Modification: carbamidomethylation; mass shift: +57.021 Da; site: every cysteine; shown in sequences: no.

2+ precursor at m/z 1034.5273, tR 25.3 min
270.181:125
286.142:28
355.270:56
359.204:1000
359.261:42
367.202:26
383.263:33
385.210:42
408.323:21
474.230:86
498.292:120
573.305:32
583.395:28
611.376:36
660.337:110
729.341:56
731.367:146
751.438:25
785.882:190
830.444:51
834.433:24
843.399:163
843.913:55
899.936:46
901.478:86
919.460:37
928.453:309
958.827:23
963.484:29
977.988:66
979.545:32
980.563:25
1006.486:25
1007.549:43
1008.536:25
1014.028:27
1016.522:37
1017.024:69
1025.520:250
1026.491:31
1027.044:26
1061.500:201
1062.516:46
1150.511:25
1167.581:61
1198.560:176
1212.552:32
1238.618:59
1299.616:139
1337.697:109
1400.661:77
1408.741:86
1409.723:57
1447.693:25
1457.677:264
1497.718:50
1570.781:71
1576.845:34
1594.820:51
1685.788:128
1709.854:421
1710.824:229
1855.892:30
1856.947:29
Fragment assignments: 359.204: y3, 474.230: y4, 573.305: y5, 660.337: y6, 731.367: y7, 830.444: y8, 901.478: y9, 1061.500: y10, 1198.560: y11, 1299.616: y12, 1400.661: y13, 1457.677: y14, 729.341: y14²⁺, 1570.781: y15, 785.882: y15²⁺, 1685.788: y16, 843.399: y16²⁺, 899.936: y17²⁺, 1855.892: y18, 928.453: y18²⁺, 977.988: y19²⁺, 270.181: b3, 383.263: b4, 498.292: b5, 611.376: b6, 1007.549: b10, 1167.581: b11, 1238.618: b12, 1337.697: b13, 1408.741: b14, 1594.820: b16, 1709.854: b17, 919.460: y18-H2O²⁺, 751.438: b8-H2O, 355.270: a4, 1025.520: p-H2O²⁺, 286.142: internal GID, 385.210: internal VGID
Proposed peptide: IVGIDLGTTHCAVASVDPSR
Assignment confidence: confident
Mods: only the fixed ones
Elemental formula: C87H146N26O30S
Monoisotopic mass: 2067.0419 Da
Error: -0.9 ppm
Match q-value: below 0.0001
Residues whose order the peaks leave open: P18-R20

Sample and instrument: Biological source: Myxococcus xanthus DK 1622. Sample conditions: strain: DK1622 background; material: cells. Cleaved with trypsin. Acquired on Orbitrap Exploris 480 with HCD.